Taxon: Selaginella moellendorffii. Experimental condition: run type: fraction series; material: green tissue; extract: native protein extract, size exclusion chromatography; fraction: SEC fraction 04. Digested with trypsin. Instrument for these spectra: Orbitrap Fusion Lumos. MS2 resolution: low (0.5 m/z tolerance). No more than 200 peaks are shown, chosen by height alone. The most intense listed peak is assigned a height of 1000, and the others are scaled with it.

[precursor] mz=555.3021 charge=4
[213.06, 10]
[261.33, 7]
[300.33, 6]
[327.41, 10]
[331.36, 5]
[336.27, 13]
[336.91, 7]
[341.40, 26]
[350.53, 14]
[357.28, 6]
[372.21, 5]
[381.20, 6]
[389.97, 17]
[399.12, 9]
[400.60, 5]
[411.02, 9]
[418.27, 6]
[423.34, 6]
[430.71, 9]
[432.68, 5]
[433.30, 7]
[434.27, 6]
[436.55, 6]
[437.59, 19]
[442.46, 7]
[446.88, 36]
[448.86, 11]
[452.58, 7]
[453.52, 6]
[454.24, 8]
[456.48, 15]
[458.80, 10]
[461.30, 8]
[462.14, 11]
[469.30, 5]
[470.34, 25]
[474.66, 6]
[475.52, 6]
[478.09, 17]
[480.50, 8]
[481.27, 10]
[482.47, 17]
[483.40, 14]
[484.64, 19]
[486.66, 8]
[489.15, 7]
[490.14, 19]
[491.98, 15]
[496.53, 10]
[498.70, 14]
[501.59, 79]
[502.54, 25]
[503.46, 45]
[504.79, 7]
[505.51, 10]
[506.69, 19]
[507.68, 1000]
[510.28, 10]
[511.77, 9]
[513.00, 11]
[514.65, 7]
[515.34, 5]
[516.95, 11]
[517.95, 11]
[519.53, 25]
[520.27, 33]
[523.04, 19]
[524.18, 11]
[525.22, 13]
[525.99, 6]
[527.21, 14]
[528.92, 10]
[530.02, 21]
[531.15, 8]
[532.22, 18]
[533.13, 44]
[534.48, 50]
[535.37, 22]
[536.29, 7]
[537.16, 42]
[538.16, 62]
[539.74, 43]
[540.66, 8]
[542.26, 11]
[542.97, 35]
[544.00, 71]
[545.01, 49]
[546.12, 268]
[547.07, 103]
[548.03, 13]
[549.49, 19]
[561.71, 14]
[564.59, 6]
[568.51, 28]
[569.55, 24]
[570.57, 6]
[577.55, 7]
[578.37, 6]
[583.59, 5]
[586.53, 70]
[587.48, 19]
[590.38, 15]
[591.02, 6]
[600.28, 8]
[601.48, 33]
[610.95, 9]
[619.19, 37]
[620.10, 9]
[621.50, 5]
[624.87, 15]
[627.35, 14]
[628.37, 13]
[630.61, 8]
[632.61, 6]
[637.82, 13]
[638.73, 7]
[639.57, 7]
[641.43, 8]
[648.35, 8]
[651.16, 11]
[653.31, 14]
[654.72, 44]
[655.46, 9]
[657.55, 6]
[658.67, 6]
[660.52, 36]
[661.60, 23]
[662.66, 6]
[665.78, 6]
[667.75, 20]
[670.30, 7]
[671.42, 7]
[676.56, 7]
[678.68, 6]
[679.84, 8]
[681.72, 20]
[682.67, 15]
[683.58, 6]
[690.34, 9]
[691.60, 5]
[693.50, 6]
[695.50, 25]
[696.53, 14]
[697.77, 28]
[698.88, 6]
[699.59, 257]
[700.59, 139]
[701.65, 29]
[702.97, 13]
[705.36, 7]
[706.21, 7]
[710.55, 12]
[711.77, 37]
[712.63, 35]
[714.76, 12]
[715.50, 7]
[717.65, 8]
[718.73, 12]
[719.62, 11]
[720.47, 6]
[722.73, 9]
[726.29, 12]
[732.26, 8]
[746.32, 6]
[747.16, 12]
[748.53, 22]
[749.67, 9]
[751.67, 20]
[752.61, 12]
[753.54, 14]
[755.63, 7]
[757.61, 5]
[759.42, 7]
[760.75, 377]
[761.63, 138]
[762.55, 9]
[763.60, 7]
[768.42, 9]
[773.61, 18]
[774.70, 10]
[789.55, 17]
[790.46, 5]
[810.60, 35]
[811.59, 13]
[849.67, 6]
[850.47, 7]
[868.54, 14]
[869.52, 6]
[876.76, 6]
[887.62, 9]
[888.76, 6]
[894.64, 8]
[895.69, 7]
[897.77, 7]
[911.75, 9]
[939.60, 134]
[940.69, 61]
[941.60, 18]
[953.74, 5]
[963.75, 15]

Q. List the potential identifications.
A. KLVSGTIPDAGTIHAHGSETVK, 99%

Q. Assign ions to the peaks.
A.
711.77,y14++
760.75,y15++
507.68,y15+++
939.60,y19++
586.53,b6+
699.59,b7+
520.27,b11++
546.12,y5-NH3+
547.07,y5-NH3+ 13C
587.48,b6+ 13C
700.59,b7+ 13C

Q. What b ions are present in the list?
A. b6, b7 and b11.

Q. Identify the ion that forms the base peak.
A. The signal at m/z 507.68 is annotated y15+++: the last 15 residues (PDAGTIHAHGSETVK), charge 3+.

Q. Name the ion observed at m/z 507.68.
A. The peak at m/z 507.68 comes from y15+++, that is, the last 15 residues (PDAGTIHAHGSETVK), charge 3+.

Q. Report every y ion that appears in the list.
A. y14, y15 and y19.